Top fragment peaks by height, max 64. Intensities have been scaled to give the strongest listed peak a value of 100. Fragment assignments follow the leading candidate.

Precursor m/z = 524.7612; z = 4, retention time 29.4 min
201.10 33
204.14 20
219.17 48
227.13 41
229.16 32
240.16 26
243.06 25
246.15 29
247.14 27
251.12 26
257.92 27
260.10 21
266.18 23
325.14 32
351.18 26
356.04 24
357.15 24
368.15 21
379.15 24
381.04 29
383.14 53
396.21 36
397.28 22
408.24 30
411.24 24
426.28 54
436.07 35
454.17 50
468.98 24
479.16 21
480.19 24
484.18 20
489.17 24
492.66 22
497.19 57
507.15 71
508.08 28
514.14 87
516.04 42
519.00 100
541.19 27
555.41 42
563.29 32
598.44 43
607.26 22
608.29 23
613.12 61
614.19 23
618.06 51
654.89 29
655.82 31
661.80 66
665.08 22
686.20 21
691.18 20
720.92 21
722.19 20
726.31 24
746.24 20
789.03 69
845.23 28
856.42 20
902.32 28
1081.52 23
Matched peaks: 246.15 (y2), 383.14 (y3), 514.14 (y4), 613.12 (y5), 726.31 (y6), 492.66 (y8++), 1081.52 (y9), 541.19 (y9++), 789.03 (y13++), 661.80 (y16+++), 229.16 (b2), 686.20 (b11++), 201.10 (a2), 614.19 (y5 isotope)
Match: LDYQHTEKPEELVMHAR
Conf.: 0.99
Calculated monoisotopic mass: 2095.0157 Da | Matched intensity: 27% | Bond coverage: 10 of 16 | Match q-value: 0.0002 | Species: Bacillus subtilis | Precursor neutral mass: 2095.016 Da

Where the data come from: Material from Bacillus subtilis subsp. subtilis NCIB 3610 = ATCC 6051 = DSM 10 was analysed. Recorded for this sample: strain: NCIB 3610; material: pellicle biofilm cells; time: 28 h. The protease used was trypsin. Fragment ions were generated by HCD. Fragments were measured at unit resolution, so match them within 0.5 m/z.